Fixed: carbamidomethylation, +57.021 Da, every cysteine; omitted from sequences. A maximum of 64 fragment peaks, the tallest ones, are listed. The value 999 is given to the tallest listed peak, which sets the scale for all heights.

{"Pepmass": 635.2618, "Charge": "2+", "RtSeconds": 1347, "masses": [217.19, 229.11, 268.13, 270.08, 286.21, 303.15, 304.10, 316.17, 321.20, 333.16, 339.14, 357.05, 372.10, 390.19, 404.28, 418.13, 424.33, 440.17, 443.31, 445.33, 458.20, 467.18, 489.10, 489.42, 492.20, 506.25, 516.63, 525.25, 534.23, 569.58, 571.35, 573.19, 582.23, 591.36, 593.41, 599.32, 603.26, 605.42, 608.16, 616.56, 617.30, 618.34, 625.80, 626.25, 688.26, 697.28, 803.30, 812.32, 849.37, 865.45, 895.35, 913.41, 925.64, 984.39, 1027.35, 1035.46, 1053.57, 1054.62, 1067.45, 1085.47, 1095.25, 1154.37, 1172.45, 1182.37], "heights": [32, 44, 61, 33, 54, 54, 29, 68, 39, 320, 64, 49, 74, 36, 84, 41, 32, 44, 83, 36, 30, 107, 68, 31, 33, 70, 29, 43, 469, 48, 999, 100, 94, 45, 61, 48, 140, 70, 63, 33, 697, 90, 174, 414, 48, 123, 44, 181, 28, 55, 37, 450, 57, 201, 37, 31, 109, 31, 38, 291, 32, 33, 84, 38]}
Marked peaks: y3 467.18, y4 582.23, y5 697.28, y6 812.32, y7 913.41, y8 984.39, y9 1085.47, y10 1172.45, b4 357.05, b5 458.20, b6 573.19, b7 688.26, b8 803.30, y7-H2O 895.35, y9-H2O²⁺ 534.23, y10-H2O 1154.37, b3-H2O 268.13, b4-H2O 339.14, b5-H2O 440.17, parent-H2O²⁺ 626.25
Sequence: PSTATDDDYER
Posterior probability: 0.99
Mods: none; Formula: C51H76N14O24; Matched intensity: 41%; Backbone bonds with an ion: 8 of 10; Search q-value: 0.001; Protein match: Aminopeptidase N (AB1Y20_008908, A0AB34K2L6); Organism: Prymnesium parvum; Residues the ladder does not order: Y9-R11

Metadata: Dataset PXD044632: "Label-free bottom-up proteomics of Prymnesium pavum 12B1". Species sampled: Prymnesium parvum. The proteins underwent trypsin digestion. MS/MS on Orbitrap Fusion, fragmentation by CID. Low-resolution MS/MS; allow 0.5 m/z on fragment masses.